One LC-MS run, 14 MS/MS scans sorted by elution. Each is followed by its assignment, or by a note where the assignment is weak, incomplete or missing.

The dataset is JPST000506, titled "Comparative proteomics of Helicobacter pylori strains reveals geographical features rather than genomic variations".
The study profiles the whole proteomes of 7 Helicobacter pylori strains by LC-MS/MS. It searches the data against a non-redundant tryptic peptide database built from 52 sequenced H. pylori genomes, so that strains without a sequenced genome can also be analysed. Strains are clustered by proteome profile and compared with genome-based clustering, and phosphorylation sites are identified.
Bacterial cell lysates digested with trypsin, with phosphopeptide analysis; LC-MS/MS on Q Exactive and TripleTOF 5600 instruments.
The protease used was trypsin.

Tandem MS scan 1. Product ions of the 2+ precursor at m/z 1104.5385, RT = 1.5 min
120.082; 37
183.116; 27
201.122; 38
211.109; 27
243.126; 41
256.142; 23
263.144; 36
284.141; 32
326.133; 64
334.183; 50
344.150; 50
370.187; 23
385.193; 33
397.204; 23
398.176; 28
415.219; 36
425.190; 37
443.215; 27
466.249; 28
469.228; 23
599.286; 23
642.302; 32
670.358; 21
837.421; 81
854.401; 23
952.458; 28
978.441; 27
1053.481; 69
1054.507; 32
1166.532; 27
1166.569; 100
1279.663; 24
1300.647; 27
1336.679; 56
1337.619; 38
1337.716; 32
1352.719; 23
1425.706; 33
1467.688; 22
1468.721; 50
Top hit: EVDVLGGAMGIITDNSGLQYR
Assignment confidence: 90%
Explained peaks: a2+ at 201.12 | b2-H2O+ at 211.11 | b3-H2O+ at 326.13 | b3+ at 344.15 | a4+ at 415.22 | b4+ at 443.22 | y3+ at 466.25 | y7+ at 837.42 | b9-H2O+ at 854.40 | y8+ at 952.46 | y9+ at 1053.48 | y10+ at 1166.57 | y11+ at 1279.66 | y12+ at 1336.68 | b15-H2O+ at 1467.69 | b15-NH3+ at 1468.72

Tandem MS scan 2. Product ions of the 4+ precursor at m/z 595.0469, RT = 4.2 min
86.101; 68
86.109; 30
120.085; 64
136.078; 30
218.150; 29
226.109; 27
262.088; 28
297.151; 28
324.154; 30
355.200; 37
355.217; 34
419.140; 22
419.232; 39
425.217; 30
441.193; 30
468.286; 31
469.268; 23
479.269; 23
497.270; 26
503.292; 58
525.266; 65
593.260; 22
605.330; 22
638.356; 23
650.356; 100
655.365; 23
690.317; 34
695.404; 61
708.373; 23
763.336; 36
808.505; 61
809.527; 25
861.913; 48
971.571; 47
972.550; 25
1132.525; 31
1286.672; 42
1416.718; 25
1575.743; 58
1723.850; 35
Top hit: ANGVSLIFC[+57.0215]EEDAYLNILHAK
Assignment confidence: 90%
Explained peaks: immonium Y at 136.08 | y2+ at 218.15 | y4+ at 468.29 | b6-NH3+ at 525.27 | b7-NH3+ at 638.36 | b7+ at 655.37 | y12++ at 708.37 | y7+ at 808.51 | y14++ at 861.91 | y8+ at 971.57 | y11+ at 1286.67 | y13+ at 1575.74

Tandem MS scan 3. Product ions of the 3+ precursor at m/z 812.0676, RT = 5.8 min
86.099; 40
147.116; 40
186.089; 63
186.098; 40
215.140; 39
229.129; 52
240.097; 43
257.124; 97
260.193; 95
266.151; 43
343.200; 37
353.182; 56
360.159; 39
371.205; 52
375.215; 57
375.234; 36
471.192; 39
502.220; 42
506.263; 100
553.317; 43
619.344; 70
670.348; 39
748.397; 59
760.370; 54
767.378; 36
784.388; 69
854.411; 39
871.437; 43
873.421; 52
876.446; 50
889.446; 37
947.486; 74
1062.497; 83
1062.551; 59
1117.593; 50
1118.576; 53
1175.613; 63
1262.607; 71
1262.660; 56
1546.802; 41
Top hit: NAALSLTMSPSVSLDAQELMDIK
Assignment confidence: 99%
Explained peaks: immonium L/I at 86.10 | b2+ at 186.09 | internal LT at 215.14 | a3+ at 229.13 | b3-NH3+ at 240.10 | b3+ at 257.12 | y2+ at 260.19 | b4-NH3+ at 353.18 | internal LMD at 360.16 | y4+ at 506.26 | y5+ at 619.34 | y6+ at 748.40 | b8-H2O+ at 784.39 | b9-H2O+ at 871.44 | y16-H2O++ at 873.42 | y7+ at 876.45 | b9+ at 889.45 | y8+ at 947.49 | y9+ at 1062.50 | y10+ at 1175.61 | y11+ at 1262.61

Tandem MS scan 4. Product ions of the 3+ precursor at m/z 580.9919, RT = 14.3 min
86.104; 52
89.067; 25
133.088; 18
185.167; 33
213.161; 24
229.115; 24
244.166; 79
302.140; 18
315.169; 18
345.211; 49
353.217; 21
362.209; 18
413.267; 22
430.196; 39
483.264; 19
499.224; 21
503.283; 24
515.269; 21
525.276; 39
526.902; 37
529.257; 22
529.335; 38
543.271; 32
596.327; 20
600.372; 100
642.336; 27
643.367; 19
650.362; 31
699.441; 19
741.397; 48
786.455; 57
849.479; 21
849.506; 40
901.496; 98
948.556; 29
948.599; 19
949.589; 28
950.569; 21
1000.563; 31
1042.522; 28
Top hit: SGGIDLVVVDSVAALTPK
Assignment confidence: 99%
Explained peaks: internal LV-CO at 185.17 | internal LV at 213.16 | y2+ at 244.17 | b4+ at 315.17 | y3+ at 345.21 | b5+ at 430.20 | b6-H2O+ at 525.28 | y5+ at 529.34 | b6+ at 543.27 | y6+ at 600.37 | b7+ at 642.34 | y7+ at 699.44 | y9+ at 901.50 | y10+ at 1000.56 | b11+ at 1042.52

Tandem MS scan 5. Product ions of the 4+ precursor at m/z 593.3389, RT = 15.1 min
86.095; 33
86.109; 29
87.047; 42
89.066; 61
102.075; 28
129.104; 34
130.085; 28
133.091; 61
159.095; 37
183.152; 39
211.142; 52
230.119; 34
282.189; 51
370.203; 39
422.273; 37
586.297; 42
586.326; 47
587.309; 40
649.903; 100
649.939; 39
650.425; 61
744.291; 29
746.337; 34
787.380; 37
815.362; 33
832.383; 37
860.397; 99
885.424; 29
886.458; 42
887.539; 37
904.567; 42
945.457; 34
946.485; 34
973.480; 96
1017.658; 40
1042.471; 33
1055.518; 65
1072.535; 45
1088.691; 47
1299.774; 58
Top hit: WSERDSVLVPLALQQILFKK
Assignment confidence: 90%
Explained peaks: immonium L/I at 86.10 | y1-H2O+ at 129.10 | y1-NH3+ at 130.09 | a1+ at 159.10 | y3+ at 422.27 | y11++ at 649.90 | b6-NH3+ at 744.29 | b7+ at 860.40 | y7-NH3+ at 887.54 | y7+ at 904.57 | b8+ at 973.48 | y8+ at 1017.66 | b9-NH3+ at 1055.52 | b9+ at 1072.54 | y9+ at 1088.69

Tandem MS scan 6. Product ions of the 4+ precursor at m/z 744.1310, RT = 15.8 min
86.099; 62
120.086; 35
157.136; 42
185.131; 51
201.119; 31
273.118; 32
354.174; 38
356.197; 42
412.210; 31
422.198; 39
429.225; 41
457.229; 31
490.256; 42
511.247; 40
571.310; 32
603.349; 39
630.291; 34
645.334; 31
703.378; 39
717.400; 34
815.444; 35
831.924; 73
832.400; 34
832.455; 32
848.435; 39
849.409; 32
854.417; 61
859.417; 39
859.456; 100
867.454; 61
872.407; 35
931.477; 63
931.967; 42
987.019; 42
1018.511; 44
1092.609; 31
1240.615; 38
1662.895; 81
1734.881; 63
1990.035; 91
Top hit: ALGNTAATNGLQQAFNRVQGLMNLTNQK
Assignment confidence: 90%
Explained peaks: a2+ at 157.14 | b2+ at 185.13 | internal GNT at 273.12 | b4+ at 356.20 | y4+ at 490.26 | b6-NH3+ at 511.25 | y5+ at 603.35 | y6+ at 717.40 | y7+ at 848.44 | b10-NH3+ at 854.42 | y15++ at 867.45 | y16++ at 931.48 | y17-NH3++ at 987.02 | b13+ at 1240.62 | y14+ at 1662.90 | y17+ at 1990.04

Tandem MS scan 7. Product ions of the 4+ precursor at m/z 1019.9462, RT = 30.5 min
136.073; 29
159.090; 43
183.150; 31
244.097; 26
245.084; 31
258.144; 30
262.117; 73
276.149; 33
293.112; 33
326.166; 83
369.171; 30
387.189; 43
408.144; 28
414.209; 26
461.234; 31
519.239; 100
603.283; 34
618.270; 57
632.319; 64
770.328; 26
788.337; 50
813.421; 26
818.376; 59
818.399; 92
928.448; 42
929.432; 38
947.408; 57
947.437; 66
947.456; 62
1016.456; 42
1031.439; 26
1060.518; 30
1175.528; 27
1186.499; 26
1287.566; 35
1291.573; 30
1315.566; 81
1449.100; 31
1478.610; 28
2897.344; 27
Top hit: FNPIDYESTIPSDFRPIDEEEYEDDLEWLNEEK
Assignment confidence: 60%
Other candidates: another sequence or form, 40%
Explained peaks: immonium Y at 136.07 | immonium W at 159.09 | y2-H2O+ at 258.14 | b2+ at 262.12 | y2+ at 276.15 | y3-H2O+ at 387.19 | internal WLN at 414.21 | y4+ at 519.24 | internal PSDFR at 603.28 | internal PIDYE at 618.27 | y5+ at 632.32 | y6+ at 818.40 | y7-H2O+ at 929.43 | y7+ at 947.46 | y8+ at 1060.52 | y9+ at 1175.53 | y23++ at 1449.10

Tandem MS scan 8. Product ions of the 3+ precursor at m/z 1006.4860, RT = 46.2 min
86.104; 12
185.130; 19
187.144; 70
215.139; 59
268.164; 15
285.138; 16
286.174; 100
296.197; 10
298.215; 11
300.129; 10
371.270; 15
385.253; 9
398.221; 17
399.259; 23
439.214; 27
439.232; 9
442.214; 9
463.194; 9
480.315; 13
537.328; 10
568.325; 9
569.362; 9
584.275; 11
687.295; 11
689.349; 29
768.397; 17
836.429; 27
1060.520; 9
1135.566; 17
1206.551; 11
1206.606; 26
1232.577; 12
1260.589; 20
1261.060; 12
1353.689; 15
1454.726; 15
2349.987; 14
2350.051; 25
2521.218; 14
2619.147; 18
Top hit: TIALVGLGDQDTYSETFAEGIFHIYEK
Assignment confidence: 90%
Explained peaks: internal IA at 185.13 | a2+ at 187.14 | b2+ at 215.14 | b3-H2O+ at 268.16 | b3+ at 286.17 | b4+ at 399.26 | y3+ at 439.21 | b5-H2O+ at 480.32 | y5+ at 689.35 | y6+ at 836.43 | y9+ at 1135.57 | y10+ at 1206.61 | y22++ at 1260.59 | y11+ at 1353.69 | y12+ at 1454.73 | y20+ at 2350.05

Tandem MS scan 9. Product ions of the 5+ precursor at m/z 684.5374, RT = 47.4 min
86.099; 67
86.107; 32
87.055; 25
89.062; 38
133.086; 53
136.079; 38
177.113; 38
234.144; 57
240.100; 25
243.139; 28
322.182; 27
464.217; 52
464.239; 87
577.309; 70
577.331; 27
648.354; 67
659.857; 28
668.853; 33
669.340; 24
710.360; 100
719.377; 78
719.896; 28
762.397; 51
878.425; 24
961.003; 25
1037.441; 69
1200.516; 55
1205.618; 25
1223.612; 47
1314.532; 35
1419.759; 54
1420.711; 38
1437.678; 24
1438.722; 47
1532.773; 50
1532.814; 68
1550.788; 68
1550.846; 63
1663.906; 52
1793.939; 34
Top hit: LAHSGQGSLRDTITLLEQAINYC[+57.0215]DNAITESK
Assignment confidence: 55%
Other candidates: LAHSGQGSLRDTLTLLEQAINYC[+57.0215]DNAITESK, 35%
These differ only by I and L, which have the same mass.
Explained peaks (top candidate): immonium L/I at 86.10 | immonium N at 87.06 | immonium Y at 136.08 | y2+ at 234.14 | b3+ at 322.18 | y4+ at 464.24 | y5+ at 577.31 | y6+ at 648.35 | b13-H2O++ at 659.86 | b13++ at 668.85 | b14-H2O++ at 710.36 | b14++ at 719.38 | y7+ at 762.40 | b18++ at 961.00 | y9+ at 1037.44 | y10+ at 1200.52 | b12-H2O+ at 1205.62 | b12+ at 1223.61 | b14-H2O+ at 1419.76 | b14-NH3+ at 1420.71 | b15-H2O+ at 1532.81 | b15+ at 1550.85 | b16+ at 1663.91

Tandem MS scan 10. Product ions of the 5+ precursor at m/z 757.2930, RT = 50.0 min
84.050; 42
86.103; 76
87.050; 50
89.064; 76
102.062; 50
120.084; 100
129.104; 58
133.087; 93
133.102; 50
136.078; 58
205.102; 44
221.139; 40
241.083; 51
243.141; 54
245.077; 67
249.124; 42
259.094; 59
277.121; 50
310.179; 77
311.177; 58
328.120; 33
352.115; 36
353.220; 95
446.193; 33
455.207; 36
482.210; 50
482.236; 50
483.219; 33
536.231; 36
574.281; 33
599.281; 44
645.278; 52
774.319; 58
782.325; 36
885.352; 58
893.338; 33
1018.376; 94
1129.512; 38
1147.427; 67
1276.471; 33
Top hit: MKDYEDELEDFEEEELEGFEEEDEEYGDYK
Assignment confidence: 60%
Other candidates: another sequence or form, 40%
Explained peaks: internal KDYE at 536.23 | y5+ at 645.28 | y6+ at 774.32 | y7-H2O+ at 885.35 | y9+ at 1147.43 | y10+ at 1276.47

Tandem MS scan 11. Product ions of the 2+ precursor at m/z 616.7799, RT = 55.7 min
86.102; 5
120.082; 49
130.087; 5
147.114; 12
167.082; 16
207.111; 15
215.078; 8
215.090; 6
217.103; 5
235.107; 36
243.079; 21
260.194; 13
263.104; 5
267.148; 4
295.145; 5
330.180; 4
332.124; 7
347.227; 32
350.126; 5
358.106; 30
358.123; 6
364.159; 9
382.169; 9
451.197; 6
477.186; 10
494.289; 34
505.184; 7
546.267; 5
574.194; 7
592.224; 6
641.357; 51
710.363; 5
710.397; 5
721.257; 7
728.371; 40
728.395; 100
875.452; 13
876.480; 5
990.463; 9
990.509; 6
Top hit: [-17.0265]-QMDFSFFSLK
Assignment confidence: 99%
Explained peaks: immonium F at 120.08 | y1-NH3+ at 130.09 | y1+ at 147.11 | internal FS-CO at 207.11 | internal FS at 235.11 | b2+ at 243.08 | y2+ at 260.19 | internal DF at 263.10 | internal FF-CO at 267.15 | internal FF at 295.15 | y3+ at 347.23 | b3+ at 358.11 | y4+ at 494.29 | b4+ at 505.18 | b5-H2O+ at 574.19 | y5+ at 641.36 | y6-H2O+ at 710.40 | b6-H2O+ at 721.26 | y6+ at 728.40 | y7+ at 875.45 | y8+ at 990.51

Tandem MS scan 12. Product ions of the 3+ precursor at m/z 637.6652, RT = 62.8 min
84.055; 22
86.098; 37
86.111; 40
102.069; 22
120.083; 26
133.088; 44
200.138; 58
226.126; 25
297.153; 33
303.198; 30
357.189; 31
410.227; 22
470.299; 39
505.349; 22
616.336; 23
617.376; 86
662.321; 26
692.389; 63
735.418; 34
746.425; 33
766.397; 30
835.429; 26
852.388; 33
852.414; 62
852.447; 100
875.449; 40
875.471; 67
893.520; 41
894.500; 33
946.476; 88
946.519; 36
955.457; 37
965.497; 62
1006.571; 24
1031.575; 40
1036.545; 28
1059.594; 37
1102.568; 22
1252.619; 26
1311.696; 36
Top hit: RSLLFEEALC[+57.0215]EFLGVK
Assignment confidence: 99%
Explained peaks: immonium L/I at 86.10 | immonium F at 120.08 | b2-H2O+ at 226.13 | y3+ at 303.20 | b4+ at 470.30 | b5+ at 617.38 | y6+ at 692.39 | b6+ at 746.43 | y7+ at 852.41 | b7+ at 875.47 | b8+ at 946.48 | y8+ at 965.50 | a9+ at 1031.58 | y9+ at 1036.55 | b9+ at 1059.59

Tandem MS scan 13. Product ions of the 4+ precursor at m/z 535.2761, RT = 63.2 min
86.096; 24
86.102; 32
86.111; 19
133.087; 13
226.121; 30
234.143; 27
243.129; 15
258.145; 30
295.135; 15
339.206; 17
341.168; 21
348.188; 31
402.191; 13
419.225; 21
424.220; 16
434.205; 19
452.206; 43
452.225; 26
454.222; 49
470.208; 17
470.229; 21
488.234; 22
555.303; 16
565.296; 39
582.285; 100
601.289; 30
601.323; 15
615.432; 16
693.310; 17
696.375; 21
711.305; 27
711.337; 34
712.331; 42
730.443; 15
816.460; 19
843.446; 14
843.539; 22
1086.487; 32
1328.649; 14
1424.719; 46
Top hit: EGSLTLIPGALDFLEYANSK
Assignment confidence: 90%
Explained peaks: immonium L/I at 86.10 | y2+ at 234.14 | internal GSL at 258.15 | y3+ at 348.19 | y4-NH3+ at 402.19 | y4+ at 419.23 | b5-H2O+ at 470.23 | b5+ at 488.23 | y5+ at 582.29 | b6+ at 601.32 | y6-H2O+ at 693.31 | y6+ at 711.34 | y13+ at 1424.72

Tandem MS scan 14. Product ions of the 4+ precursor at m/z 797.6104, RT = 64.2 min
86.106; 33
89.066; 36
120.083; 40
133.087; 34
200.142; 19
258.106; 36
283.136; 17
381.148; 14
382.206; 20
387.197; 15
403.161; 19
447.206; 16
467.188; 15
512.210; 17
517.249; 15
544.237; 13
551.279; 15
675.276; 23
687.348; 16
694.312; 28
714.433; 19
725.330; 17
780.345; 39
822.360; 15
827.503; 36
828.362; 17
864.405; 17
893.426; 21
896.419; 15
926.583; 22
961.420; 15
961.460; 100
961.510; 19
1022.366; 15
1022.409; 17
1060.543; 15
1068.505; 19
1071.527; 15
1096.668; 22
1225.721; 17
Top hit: EGDFIDPKEQEESLENIFSSLNDFQEK
Assignment confidence: 60%
Other candidates: another sequence or form, 40%
Explained peaks: immonium F at 120.08 | b5-H2O+ at 544.24 | y4+ at 551.28 | y6+ at 780.35 | y7+ at 893.43